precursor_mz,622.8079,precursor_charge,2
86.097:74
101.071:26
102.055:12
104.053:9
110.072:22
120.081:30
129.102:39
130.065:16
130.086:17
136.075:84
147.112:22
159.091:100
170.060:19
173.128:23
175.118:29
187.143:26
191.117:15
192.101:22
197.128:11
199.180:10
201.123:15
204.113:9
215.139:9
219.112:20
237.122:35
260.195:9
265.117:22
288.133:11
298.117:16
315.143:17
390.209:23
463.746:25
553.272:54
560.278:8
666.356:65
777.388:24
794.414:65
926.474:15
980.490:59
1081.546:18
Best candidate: YTWQIYSQR (confidence 0.99)
Chemical formula: C58H81N15O16
Monoisotopic mass: 1243.5986 Da
Mass error: +2.1 ppm
Intensity explained: 63%
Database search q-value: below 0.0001
Measured neutral mass: 1243.601 Da
Residues the ladder does not order: S7-Q8
Marked peaks: y1 = 175.118 | y3 = 390.209 | y4 = 553.272 | y5 = 666.356 | y6 = 794.414 | y7 = 980.490 | y8 = 1081.546 | b2 = 265.117 | y6-NH3 = 777.388 | a2 = 237.122 | TW internal = 288.133 | WQ internal = 315.143 | imm(L/I) = 86.097 | imm(Q) = 101.071 | imm(Y) = 136.075 | imm(W) = 159.091

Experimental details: The sample analysed here came from Arabidopsis thaliana. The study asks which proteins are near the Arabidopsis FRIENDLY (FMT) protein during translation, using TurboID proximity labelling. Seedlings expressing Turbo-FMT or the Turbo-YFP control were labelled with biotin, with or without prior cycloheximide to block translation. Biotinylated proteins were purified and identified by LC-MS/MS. Conditions of this sample: material: seedlings; time: 8 days growth, 6 h biotin labelling; medium: liquid medium; extract: streptavidin-purified biotinylated proteins, on-bead trypsin digest. Peptides were produced with trypsin as the protease. Acquisition was done on Q Exactive Plus.